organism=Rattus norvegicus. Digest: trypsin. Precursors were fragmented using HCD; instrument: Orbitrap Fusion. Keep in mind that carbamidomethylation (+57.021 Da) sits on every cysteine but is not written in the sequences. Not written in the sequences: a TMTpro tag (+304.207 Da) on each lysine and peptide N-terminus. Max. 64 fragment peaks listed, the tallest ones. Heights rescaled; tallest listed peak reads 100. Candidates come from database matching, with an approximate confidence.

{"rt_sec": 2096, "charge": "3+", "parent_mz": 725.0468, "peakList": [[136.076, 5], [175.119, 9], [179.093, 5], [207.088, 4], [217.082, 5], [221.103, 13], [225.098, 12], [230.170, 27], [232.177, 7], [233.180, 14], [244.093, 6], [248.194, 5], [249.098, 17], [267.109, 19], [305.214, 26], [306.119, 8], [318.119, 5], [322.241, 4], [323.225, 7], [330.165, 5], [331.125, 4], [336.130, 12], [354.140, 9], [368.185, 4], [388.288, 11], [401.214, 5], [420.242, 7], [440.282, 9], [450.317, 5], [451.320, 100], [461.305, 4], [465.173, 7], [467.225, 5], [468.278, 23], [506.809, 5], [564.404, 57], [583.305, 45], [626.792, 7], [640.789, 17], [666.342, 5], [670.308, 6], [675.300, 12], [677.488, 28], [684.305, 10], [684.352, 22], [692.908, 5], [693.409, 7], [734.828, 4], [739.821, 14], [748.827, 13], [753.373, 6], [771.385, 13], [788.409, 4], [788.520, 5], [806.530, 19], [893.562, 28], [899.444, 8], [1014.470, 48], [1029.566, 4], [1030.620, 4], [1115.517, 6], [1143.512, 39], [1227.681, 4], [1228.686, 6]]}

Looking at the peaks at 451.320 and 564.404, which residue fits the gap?
The residue matching the gap of 113.084 is leucine or isoleucine (L/I), residue mass 113.084.

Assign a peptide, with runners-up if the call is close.
YDTSQDEHSELLK [high, 99%]

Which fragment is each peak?
136.076 is imm(Y) | 207.088 is HS-18 internal | 217.082 is DT internal | 225.098 is HS internal | 244.093 is QD internal | 249.098 is EH-18 internal | 267.109 is EH internal | 305.214 is cleaved tag | 330.165 is SEL internal | 331.125 is SQD internal | 336.130 is EHS-18 internal | 354.140 is EHS internal | 440.282 is a1 | 451.320 is y1 | 467.225 is HSEL internal | 468.278 is b1 | 506.809 is y6-18^2 | 564.404 is y2 | 583.305 is b2 | 640.789 is b8^2 | 666.342 is b3-18 | 675.300 is b9-18^2 | 677.488 is y3 | 684.305 is b9^2 | 684.352 is b3 | 739.821 is b10-18^2 | 748.827 is b10^2 | 753.373 is b4-18 | 771.385 is b4 | 788.520 is y4-18 | 806.530 is y4 | 893.562 is y5 | 899.444 is b5 | 1014.470 is b6 | 1030.620 is y6 | 1115.517 is a7 | 1143.512 is b7